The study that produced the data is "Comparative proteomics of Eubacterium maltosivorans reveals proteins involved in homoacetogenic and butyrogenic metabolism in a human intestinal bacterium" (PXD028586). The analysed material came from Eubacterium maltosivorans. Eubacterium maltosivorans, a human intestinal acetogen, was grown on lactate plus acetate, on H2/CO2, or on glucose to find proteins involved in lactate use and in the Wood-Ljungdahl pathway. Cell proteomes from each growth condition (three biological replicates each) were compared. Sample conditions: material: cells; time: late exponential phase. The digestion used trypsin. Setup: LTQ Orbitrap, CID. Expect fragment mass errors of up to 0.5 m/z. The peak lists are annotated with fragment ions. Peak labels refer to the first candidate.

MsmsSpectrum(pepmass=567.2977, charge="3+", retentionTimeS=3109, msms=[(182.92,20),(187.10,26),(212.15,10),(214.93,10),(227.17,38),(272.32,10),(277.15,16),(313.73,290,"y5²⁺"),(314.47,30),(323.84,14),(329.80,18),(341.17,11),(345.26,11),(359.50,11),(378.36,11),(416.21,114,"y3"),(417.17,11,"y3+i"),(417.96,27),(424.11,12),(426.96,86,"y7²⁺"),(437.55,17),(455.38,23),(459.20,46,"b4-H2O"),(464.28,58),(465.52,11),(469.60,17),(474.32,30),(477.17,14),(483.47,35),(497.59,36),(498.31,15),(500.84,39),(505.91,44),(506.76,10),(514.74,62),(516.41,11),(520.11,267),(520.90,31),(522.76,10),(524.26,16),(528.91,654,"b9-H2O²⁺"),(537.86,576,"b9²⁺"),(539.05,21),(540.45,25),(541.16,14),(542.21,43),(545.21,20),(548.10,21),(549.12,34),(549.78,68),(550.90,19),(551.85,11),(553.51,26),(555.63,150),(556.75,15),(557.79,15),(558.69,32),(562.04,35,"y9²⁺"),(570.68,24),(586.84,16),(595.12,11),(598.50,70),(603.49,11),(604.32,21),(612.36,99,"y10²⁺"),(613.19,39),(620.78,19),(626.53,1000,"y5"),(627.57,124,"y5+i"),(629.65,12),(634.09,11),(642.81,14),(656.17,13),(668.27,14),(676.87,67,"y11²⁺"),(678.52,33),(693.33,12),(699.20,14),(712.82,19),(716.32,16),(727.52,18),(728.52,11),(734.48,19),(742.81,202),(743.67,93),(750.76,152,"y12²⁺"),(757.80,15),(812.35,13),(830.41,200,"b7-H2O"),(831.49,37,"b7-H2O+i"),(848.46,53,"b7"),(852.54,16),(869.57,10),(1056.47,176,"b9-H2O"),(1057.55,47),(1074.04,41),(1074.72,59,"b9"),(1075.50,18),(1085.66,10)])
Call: EAFETRNPEPILQR
Confidence: 0.99
Modified residues: none
Elemental formula: C74H118N22O24
Matched intensity: 61%
Backbone bonds with an ion: 7 of 13
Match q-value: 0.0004
Protein: Carbon monoxide dehydrogenase (CPZ25_018700, A0A4P9CCA5)
Position in protein: 20-33